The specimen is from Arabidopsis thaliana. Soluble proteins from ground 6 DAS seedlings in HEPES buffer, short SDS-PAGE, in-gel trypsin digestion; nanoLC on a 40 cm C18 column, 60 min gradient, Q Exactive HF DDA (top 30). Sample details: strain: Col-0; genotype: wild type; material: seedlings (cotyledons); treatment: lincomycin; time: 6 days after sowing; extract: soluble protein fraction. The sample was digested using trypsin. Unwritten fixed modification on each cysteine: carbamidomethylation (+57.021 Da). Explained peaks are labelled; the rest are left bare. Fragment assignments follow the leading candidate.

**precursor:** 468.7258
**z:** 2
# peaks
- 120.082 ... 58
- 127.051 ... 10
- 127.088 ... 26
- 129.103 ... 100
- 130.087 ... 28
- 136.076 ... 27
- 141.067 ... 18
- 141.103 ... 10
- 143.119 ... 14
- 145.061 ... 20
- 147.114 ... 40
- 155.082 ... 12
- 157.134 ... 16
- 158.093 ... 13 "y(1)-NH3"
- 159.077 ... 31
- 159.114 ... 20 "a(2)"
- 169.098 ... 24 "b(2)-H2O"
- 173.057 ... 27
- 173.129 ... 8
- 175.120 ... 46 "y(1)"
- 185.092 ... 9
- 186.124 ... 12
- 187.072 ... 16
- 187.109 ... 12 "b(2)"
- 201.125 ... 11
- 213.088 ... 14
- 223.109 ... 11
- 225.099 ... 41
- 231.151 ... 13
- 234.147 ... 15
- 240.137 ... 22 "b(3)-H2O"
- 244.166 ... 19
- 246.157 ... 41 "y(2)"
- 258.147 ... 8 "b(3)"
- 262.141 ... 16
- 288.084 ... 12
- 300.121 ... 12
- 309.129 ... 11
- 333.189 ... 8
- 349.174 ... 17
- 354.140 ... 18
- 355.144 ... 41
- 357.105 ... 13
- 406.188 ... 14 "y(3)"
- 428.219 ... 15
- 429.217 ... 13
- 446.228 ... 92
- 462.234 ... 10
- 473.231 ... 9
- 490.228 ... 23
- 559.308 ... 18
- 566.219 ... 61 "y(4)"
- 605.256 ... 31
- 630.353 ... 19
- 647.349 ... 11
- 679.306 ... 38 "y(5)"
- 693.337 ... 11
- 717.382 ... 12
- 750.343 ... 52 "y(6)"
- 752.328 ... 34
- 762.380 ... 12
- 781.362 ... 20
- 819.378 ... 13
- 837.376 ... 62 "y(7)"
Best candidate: VSAICCAR
Assignment confidence: 99%
Modified residues: only the fixed ones
Chemical formula: C36H65N13O12S2
Calculated mass: 935.4317 Da
Precursor mass error: +5.7 ppm
Matched intensity: 27%
Cleavages seen: 7 of 7
Source protein: AT5G05960 protein (At5g05960, Q9FI90)
Measured neutral mass: 935.437 Da
Order taken from the database: none